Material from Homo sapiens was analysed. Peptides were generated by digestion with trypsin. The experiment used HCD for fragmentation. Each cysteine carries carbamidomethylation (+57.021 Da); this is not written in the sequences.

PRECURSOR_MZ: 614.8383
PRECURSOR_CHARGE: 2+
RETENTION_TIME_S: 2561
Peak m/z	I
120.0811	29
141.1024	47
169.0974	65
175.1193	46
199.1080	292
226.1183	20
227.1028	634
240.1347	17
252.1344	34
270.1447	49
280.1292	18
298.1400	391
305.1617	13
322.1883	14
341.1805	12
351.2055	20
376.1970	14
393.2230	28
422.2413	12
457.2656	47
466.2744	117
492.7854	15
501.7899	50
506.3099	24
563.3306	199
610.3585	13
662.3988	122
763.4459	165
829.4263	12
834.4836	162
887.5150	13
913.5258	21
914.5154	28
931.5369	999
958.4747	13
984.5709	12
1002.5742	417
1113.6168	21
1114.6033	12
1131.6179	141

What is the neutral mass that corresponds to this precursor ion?
It is 1227.662 Da, since (m/z − 1.00728) × 2 gives that value.

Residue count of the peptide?
12 amino acid residues.

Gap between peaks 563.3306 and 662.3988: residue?
The gap equals 99.0682 and corresponds to valine (V), which has a residue mass of 99.0684.

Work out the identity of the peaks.
175.1193: y1 +R, 322.1883: y2 +F, 393.2230: y3 +A, 506.3099: y4 +L, 563.3306: y5 +G, 662.3988: y6 +V, 763.4459: y7 +T, 834.4836: y8 +A, 931.5369: y9 +P, 466.2744: y9(2+), 1002.5742: y10 +A, 501.7899: y10(2+), 1131.6179: y11 +Q[Deamidated], 227.1028: b2 +PQ[Deamidated], 298.1400: b3 +A, 305.1617: y2-NH3, 376.1970: y3-NH3, 913.5258: y9-H2O, 914.5154: y9-NH3, 457.2656: y9-H2O(2+), 984.5709: y10-H2O, 492.7854: y10-H2O(2+), 280.1292: b3-H2O, 199.1080: a2, 270.1447: a3, 141.1024: AP-CO internal, 169.0974: AP internal, 240.1347: APA internal, 341.1805: APAT internal, 120.0811: imm F

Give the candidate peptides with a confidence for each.
PQ[Deamidated]APATVGLAFR
Probability correct: 0.99

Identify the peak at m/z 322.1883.
The ion at m/z 322.1883 is y2, corresponding to the last 2 residues (FR), charge 1+.

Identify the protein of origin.
Elongin-B (ELOB, Q15370), residues 69 to 80.

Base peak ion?
The signal at m/z 931.5369 is annotated y9: the last 9 residues (PATVGLAFR), charge 1+.